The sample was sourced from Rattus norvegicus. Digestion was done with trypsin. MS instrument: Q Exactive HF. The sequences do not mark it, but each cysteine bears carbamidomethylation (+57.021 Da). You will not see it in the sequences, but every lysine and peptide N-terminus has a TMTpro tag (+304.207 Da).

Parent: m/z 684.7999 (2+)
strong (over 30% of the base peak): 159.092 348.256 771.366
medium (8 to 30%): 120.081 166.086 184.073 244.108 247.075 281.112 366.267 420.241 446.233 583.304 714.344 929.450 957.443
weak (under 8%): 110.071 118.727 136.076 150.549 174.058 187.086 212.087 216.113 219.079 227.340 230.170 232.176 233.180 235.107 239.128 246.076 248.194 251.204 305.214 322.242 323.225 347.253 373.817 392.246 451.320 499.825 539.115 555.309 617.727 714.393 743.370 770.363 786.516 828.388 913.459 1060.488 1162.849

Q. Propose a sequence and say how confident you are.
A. DYMGWMDF (near certain, 99%)

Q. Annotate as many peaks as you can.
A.
771.366: b4
159.092: immonium W
714.344: b3
929.450: a5
583.304: b2
120.081: immonium F
420.241: b1
957.443: b5
166.086: y1
281.112: y2
247.075: internal MD
244.108: internal GW
216.113: internal GW-CO
305.214: intact tag
555.309: a2
219.079: internal MD-CO
743.370: a4
136.076: immonium Y
392.246: a1

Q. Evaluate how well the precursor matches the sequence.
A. That is an error of +0.1 ppm, since the calculated m/z is 684.7998.

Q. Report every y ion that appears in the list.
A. y1 and y2.

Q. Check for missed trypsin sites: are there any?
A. No missed sites.

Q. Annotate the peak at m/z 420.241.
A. The ion at m/z 420.241 is b1, corresponding to the first residue (D), charge 1+.